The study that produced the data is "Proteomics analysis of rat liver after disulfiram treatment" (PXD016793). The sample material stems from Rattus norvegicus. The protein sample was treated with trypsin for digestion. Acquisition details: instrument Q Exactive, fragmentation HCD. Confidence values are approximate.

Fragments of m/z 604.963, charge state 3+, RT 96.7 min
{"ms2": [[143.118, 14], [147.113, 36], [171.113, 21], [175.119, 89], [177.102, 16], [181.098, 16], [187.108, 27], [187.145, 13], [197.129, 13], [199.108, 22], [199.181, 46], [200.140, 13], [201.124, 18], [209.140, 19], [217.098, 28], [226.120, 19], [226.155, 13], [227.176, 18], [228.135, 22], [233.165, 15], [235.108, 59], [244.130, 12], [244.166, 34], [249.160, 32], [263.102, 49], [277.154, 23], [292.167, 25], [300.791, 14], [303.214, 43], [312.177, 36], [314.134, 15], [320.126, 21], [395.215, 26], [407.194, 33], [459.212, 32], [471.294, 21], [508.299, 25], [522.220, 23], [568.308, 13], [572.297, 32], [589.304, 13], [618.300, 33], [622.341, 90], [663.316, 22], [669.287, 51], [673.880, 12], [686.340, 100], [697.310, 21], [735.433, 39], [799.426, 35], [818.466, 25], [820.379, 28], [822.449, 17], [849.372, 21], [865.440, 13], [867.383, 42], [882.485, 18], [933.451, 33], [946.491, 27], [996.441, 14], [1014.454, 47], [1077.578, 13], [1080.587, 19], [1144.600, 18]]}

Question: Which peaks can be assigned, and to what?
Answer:
ion	m/z
y1	175.119
y2	312.177
y3	459.212
y4	572.297
y5	686.340
y6	799.426
y7	946.491
y9	1144.600
b2	263.102
b5	669.287
b7	867.383
b8	1014.454
y3-CH4SO	395.215
y4-CH4SO	508.299
y5-CH4SO	622.341
y9-CH4SO	1080.587
b7-H2O	849.372
b8-H2O	996.441
a2	235.108
internal DPT	314.134
internal DYK	407.194
internal DYKD	522.220

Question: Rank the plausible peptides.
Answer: FDYKDPTFLNLM(ox)HR 0.99

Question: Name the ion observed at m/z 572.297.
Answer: m/z 572.297 is labelled y4, which refers to the last 4 residues (LMHR), charge 1+.

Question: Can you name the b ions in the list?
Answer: b2, b5, b7 and b8.

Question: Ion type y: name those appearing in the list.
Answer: y1, y2, y3, y4, y5, y6, y7 and y9.

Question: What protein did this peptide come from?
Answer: Cytochrome P450 2C11 (Cyp2c11, P08683), residues 187 to 200.